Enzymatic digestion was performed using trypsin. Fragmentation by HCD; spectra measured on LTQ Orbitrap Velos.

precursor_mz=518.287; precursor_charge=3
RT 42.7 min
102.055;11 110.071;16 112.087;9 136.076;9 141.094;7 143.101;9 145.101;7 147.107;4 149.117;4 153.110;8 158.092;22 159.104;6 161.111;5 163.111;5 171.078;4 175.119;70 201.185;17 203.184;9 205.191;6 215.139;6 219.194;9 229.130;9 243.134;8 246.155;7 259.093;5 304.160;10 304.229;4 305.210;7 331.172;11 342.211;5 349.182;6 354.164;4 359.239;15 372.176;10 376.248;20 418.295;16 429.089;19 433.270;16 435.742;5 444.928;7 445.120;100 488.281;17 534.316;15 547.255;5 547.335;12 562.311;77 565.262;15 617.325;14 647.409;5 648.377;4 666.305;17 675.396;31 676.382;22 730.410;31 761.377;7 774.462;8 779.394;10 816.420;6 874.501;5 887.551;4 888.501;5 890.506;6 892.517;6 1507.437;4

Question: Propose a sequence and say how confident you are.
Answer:
- [iTRAQ8plex]-AGELVLTSESSR, probability 0.99

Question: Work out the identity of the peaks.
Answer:
mz,ion
175.119,y1
349.182,y3
565.262,y5
666.305,y6
779.394,y7
376.248,b1
433.270,b2
562.311,b3
675.396,b4
774.462,b5
887.551,b6
158.092,y1-17
331.172,y3-18
547.255,y5-18
761.377,y7-18
534.316,a3
647.409,a4
102.055,Imm-E
112.087,Imm-R-17
305.210,cleaved tag

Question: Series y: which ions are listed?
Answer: y1, y3, y5, y6 and y7.

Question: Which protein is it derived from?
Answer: Large ribosomal subunit protein mL62 (Mrpl58, A0A8I6GEF9, Rattus norvegicus), residues 181 to 192.

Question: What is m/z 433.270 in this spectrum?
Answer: At m/z 433.270 the ion is b2, which denotes the first 2 residues (AG), charge 1+.

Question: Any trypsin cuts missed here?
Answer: Count: 0.